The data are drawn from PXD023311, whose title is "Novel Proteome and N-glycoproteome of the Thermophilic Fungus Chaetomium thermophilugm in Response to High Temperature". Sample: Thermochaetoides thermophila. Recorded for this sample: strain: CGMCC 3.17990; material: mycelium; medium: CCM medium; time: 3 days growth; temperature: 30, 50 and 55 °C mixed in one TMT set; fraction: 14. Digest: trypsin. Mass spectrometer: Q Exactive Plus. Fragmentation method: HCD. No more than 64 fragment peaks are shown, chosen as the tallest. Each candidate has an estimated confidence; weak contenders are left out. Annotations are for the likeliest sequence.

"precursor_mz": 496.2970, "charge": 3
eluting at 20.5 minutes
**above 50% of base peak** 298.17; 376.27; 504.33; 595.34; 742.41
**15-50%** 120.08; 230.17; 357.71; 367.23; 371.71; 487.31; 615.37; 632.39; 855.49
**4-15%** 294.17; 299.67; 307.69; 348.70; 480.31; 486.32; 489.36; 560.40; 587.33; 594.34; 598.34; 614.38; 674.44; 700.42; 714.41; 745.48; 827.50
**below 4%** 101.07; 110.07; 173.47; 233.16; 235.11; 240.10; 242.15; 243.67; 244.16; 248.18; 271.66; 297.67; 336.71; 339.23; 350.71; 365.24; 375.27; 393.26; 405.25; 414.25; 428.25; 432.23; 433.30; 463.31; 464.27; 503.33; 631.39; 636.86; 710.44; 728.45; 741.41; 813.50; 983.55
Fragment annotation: y1 +K(tmt) = 376.27 | y2 +Q = 504.33 | y3 +Q = 632.39 | y4 +L = 745.48 | b1 +(tmt)-H = 367.23 | b2 +L = 480.31 | b3 +D = 595.34 | b3++ = 298.17 | b4 +F = 742.41 | b4++ = 371.71 | b5 +L = 855.49 | b5++ = 428.25 | b6 +Q = 983.55 | y2-H2O = 486.32 | y2-NH3 = 487.31 | y2-NH3++ = 244.16 | y3-H2O = 614.38 | y3-NH3 = 615.37 | y4-NH3 = 728.45 | a1 = 339.23 | a4 = 714.41 | a5 = 827.50 | int. LQ = 242.15 | immonium Q = 101.07 | immonium H = 110.07 | immonium F = 120.08 | cleaved tag = 230.17
Matches:
1. (tmt)-HLDFLQQK(tmt) (confidence 0.99)
Molecular formula: C63[13C]8H113N15[15N]2O17
Monoisotopic mass: 1485.8709 Da
Bond coverage: 7 of 7
Protein match: Protein kinase domain-containing protein (CTHT_0036940, G0S7N3)
Taxon: Chaetomium thermophilum
Observed mass: 1485.869 Da
Stretches of unproven order: none